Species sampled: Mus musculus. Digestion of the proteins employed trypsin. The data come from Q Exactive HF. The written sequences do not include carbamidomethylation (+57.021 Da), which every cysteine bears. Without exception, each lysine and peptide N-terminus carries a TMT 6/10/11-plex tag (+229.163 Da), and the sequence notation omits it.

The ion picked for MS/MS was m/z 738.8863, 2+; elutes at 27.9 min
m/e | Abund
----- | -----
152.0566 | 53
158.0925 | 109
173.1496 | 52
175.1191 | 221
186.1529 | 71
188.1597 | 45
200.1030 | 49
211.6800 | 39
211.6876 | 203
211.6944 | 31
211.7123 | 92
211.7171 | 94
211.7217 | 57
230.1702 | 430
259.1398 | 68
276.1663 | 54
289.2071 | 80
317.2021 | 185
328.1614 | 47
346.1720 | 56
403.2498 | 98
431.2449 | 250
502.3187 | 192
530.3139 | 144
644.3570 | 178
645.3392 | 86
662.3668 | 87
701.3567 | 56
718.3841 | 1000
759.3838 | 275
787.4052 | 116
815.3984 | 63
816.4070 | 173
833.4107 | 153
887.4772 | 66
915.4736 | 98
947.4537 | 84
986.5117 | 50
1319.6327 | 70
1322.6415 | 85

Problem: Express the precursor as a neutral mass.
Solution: 1475.758 Da, found by subtracting 1.00728 from the m/z and multiplying the difference by 2.

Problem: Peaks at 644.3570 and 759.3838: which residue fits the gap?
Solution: Taking the difference yields 115.0268, in agreement with aspartate (D), residue mass 115.0269.

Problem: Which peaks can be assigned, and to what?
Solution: 175.12 [y1+], 276.17 [y2+], 718.38 [y7+], 833.41 [y8+], 947.45 [y9+], 317.20 [b1+], 431.24 [b2+], 530.31 [b3+], 644.36 [b4+], 759.38 [b5+], 816.41 [b6+], 915.47 [b7+], 986.51 [b8+], 158.09 [y1-NH3+], 259.14 [y2-NH3+], 346.17 [y3-NH3+], 701.36 [y7-NH3+], 815.40 [y8-H2O+], 289.21 [a1+], 403.25 [a2+], 502.32 [a3+], 887.48 [a7+], 200.10 [int. AQ], 328.16 [int. NVN], 230.17 [intact tag]

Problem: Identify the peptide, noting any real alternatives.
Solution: {"SNVNDGVAQSTR": "99%"}

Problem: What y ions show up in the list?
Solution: y1, y2, y7, y8 and y9.

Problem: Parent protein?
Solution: Triosephosphate isomerase (Tpi1, P17751), residues 195 to 206.